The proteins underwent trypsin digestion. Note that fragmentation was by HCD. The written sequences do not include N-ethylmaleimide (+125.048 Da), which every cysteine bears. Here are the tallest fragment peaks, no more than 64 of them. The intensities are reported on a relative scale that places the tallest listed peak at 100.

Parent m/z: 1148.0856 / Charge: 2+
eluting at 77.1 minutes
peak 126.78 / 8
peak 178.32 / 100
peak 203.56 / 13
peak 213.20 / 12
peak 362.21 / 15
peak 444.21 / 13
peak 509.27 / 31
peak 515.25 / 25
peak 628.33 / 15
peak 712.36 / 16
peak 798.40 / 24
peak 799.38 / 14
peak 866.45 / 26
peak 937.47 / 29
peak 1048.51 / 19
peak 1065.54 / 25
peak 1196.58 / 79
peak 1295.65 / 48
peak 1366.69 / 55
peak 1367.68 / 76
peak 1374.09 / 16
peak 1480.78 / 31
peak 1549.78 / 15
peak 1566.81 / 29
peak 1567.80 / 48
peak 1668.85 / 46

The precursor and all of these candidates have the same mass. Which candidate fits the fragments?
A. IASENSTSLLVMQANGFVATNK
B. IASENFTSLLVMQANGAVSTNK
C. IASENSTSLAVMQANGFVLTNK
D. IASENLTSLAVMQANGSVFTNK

D, IASENLTSLAVMQANGSVFTNK.

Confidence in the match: 99%
Marked peaks: 1196.58 y11, 1367.68 y13 isotope, 1366.69 y13, 1295.65 y12, 509.27 y4, 937.47 y9, 1566.81 y15, 866.45 y8, 1065.54 y10, 515.25 b5, 798.40 b8-H2O, 1048.51 y10-NH3, 1549.78 y15-NH3, 628.33 b6, 362.21 y3, 799.38 b8-NH3